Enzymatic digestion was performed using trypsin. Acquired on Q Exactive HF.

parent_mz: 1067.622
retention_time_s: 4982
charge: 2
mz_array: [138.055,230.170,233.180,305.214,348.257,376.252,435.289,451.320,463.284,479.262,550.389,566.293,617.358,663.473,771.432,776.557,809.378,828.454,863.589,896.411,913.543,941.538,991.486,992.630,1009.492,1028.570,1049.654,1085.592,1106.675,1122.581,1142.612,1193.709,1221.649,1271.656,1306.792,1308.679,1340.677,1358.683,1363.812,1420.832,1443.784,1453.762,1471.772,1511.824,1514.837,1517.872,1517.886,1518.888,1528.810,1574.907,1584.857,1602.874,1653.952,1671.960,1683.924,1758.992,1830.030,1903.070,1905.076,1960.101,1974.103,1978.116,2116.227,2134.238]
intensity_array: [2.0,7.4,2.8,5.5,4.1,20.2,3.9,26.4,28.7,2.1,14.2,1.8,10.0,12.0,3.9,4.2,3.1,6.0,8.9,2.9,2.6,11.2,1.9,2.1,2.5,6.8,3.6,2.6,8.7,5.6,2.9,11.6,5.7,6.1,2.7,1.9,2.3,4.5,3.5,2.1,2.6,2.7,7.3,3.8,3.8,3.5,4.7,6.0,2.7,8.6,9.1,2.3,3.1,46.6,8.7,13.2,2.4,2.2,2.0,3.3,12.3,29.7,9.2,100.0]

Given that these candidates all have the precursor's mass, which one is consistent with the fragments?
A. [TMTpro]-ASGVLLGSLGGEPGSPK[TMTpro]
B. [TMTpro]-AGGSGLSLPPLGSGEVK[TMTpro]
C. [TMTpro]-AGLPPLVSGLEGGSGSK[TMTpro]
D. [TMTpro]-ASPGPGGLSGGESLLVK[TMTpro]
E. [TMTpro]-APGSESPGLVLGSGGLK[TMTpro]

Option D: [TMTpro]-ASPGPGGLSGGESLLVK[TMTpro].

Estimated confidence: confident
Ion assignments: 451.320 -> y1 | 550.389 -> y2 | 663.473 -> y3 | 776.557 -> y4 | 863.589 -> y5 | 992.630 -> y6 | 1049.654 -> y7 | 1106.675 -> y8 | 1193.709 -> y9 | 1306.792 -> y10 | 1363.812 -> y11 | 1420.832 -> y12 | 1517.886 -> y13 | 1574.907 -> y14 | 1671.960 -> y15 | 1758.992 -> y16 | 376.252 -> b1 | 463.284 -> b2 | 617.358 -> b4 | 771.432 -> b6 | 828.454 -> b7 | 941.538 -> b8 | 1028.570 -> b9 | 1085.592 -> b10 | 1142.612 -> b11 | 1271.656 -> b12 | 1358.683 -> b13 | 1471.772 -> b14 | 1584.857 -> b15 | 1683.924 -> b16 | 1653.952 -> y15-H2O | 1340.677 -> b13-H2O | 1453.762 -> b14-H2O | 348.257 -> a1 | 435.289 -> a2 | 913.543 -> a8 | 1443.784 -> a14 | 2134.238 -> parent | 479.262 -> internal PGPGGL | 305.214 -> whole tag | 1518.888 -> y13 iso1